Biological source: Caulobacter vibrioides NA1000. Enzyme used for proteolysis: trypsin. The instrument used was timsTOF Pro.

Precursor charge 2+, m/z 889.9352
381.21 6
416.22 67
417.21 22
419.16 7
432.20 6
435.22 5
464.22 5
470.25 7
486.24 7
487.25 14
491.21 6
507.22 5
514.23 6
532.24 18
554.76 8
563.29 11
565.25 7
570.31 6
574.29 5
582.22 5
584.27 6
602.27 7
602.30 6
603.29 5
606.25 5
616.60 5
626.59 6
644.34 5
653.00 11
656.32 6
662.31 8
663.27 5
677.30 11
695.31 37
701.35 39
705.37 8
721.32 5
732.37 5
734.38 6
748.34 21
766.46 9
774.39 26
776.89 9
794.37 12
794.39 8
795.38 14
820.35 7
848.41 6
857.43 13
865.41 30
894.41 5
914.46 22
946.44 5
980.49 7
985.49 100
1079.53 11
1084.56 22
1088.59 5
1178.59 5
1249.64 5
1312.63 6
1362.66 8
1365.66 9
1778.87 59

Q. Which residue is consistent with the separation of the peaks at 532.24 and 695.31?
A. Between the peaks lies a gap of 163.07, matching tyrosine (Y), for which the residue mass is 163.06.

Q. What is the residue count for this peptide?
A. Number of residues: 18.

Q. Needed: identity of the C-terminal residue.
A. Lysine [K].

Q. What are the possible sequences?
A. TMLADYVAGGVVDAPDGK
Conf.: 99%

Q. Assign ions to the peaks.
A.
416.22: y4
487.25: y5
514.23: b5-H2O
532.24: b5
584.27: y6-H2O
602.27: y6
677.30: b6-H2O
695.31: b6
701.35: y7
794.37: b7
857.43: y9
865.41: b8
914.46: y10
985.49: y11
1084.56: y12
1362.66: y14

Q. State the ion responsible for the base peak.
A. The m/z 985.49 peak is y11, meaning the last 11 residues (AGGVVDAPDGK), charge 1+.